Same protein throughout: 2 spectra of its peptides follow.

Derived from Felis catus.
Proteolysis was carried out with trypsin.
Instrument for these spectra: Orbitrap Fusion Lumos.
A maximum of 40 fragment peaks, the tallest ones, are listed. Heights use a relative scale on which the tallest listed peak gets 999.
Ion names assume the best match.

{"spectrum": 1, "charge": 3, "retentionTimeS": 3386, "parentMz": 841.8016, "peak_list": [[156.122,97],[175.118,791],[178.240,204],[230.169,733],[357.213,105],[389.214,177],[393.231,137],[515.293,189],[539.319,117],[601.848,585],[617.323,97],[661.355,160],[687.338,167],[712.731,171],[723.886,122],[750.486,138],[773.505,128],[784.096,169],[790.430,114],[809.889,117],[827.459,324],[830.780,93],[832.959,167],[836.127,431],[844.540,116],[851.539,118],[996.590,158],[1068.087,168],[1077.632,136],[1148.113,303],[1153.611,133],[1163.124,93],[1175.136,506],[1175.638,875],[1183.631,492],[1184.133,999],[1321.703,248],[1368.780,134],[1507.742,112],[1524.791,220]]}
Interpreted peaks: 1175.638 b14^2 isotope, 175.118 y1, 230.169 tag ion, 601.848 y8^2, 1175.136 b14^2, 836.127 precursor-NH3^3, 1321.703 b7, 389.214 y3, 1068.087 b12^2, 661.355 b7^2, 750.486 b2, 393.231 b1, 1077.632 b5, 723.886 y10^2, 851.539 b3, 539.319 b5^2, 617.323 y5
Best hit: [TMT6plex]-YK[TMT6plex]TPEEDVK[TMT6plex]EVEVDR
Confidence: confident, 99%

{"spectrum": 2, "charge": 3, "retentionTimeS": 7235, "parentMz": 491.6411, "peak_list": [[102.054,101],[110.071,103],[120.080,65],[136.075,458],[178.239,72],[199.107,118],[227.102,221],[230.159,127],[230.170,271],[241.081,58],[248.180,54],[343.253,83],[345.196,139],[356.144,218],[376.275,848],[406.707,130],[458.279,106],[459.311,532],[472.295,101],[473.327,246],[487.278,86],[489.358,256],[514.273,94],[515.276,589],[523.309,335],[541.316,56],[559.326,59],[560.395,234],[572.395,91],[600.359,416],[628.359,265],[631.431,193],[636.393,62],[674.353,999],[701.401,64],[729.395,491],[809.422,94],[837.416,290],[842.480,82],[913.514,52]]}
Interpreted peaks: 376.275 y1, 729.395 b4, 600.359 b3, 230.170 tag ion, 489.358 y2, 560.395 y3, 631.431 y4, 472.295 b2, 102.054 imm E, 343.253 b1, 842.480 b5, 701.401 a4, 913.514 b6
Best hit: [TMT6plex]-IEQELAAIK[TMT6plex]
Confidence: confident, 99%

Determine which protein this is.
Collagen type XII alpha 1 chain (COL12A1, A0ABI7XGY5).